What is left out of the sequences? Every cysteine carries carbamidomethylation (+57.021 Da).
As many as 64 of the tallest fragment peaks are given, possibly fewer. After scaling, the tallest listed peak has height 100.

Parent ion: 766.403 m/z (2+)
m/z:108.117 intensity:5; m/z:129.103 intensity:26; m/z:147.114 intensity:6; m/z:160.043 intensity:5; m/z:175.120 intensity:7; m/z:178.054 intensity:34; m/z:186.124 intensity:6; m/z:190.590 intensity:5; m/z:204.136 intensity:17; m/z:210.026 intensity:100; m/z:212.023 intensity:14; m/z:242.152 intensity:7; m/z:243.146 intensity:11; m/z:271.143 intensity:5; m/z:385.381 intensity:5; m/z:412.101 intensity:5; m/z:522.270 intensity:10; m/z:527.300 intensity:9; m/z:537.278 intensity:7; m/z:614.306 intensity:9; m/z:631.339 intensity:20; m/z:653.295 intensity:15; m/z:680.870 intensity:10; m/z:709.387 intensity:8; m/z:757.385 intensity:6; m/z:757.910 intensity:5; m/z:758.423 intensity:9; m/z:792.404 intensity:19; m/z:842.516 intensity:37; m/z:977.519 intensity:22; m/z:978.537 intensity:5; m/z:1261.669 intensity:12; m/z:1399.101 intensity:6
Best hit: GGGVGGGIGKGGGVGGGFGK
Posterior probability: 90%
Theoretical neutral mass: 1530.7903 Da | Protein's organism: Arabidopsis thaliana | Order not shown by the fragments: G5-I8, G9-K10, G11-V14, G15-F18
Identified fragments:
y1-18	129.10
y12	977.52
y16^2	631.34
y10	792.40
y2	204.14
y16	1261.67
a4	243.15
y6	522.27
y17^2	680.87
y18^2	709.39
b8-18	537.28
y1	147.11
y2-18	186.12
b4	271.14

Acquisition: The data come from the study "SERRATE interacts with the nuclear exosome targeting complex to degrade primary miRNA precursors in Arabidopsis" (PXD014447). The sample comes from Arabidopsis thaliana. The digestion used trypsin. The spectra were recorded on Q Exactive.